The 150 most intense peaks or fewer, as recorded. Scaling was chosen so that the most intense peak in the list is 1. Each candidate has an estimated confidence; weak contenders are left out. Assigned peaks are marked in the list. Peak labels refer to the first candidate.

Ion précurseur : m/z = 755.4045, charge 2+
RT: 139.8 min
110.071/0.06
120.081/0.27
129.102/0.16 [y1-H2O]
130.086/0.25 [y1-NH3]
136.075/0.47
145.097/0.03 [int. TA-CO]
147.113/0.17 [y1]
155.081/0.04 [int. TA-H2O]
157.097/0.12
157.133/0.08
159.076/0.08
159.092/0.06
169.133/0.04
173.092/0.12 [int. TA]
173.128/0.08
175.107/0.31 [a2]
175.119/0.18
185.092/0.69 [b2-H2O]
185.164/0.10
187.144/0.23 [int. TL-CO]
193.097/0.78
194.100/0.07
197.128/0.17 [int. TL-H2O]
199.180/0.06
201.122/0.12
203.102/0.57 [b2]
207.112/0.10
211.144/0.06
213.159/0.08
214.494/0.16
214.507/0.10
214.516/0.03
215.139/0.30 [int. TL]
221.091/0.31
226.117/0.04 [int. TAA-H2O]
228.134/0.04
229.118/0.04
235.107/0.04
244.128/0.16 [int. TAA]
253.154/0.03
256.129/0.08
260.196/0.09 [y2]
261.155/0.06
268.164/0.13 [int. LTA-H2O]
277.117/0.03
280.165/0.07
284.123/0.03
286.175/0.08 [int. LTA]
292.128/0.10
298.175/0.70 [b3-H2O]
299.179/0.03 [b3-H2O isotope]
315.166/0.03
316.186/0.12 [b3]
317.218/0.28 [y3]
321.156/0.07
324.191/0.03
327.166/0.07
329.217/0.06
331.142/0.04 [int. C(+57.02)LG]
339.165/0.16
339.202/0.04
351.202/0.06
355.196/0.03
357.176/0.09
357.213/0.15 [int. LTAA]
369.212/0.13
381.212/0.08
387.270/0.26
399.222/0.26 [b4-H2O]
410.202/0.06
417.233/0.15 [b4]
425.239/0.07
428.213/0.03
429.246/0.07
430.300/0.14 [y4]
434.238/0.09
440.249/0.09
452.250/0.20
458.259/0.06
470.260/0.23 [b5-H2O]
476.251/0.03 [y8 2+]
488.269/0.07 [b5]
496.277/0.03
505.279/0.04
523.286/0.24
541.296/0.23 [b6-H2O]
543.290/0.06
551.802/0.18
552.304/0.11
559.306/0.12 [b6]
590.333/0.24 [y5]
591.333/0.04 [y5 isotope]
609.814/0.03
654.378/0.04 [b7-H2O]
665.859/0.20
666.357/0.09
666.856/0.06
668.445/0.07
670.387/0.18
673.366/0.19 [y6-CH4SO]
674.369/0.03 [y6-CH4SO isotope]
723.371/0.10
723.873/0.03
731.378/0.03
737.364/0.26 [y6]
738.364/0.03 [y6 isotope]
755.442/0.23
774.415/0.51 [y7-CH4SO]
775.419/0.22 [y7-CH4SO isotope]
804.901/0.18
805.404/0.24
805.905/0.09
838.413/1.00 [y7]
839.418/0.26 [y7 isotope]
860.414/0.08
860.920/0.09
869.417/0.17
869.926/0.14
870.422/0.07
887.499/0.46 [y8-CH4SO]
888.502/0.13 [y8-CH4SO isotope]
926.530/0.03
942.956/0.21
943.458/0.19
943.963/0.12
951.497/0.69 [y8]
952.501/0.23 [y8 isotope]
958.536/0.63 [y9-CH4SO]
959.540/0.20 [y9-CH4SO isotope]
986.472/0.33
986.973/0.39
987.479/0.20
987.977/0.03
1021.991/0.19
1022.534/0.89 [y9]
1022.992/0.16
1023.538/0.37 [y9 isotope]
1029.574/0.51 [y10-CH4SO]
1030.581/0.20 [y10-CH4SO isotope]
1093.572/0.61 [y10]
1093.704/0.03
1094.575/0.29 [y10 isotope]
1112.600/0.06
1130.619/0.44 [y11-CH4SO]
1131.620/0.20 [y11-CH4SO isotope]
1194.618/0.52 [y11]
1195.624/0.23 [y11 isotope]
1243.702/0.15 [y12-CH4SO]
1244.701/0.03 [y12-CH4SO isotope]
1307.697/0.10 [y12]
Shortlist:
* TTLTAAITM(+15.99)C(+57.02)LGLK: 0.99
Mods: oxidation on M9 and carbamidomethylation on C10
Elemental formula: C64H116N16O21S2
Share of listed intensity explained: 60%
Cleavages seen: 12 of 13
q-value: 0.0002
Observed mass: 1508.794 Da

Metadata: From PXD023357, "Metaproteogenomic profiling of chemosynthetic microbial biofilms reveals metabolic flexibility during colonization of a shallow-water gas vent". Experimental condition: organism: microbial mat metagenome (Epsilon- and Gammaproteobacteria); material: filamentous microbial biofilm; setting: shallow-water marine gas vent, about 3 m depth; extract: total protein, Laemmli buffer and urea, in-gel trypsin digest; method: label-free nanoLC-MS/MS, C18, Q Exactive HF, data-dependent acquisition. Proteins were proteolysed with trypsin.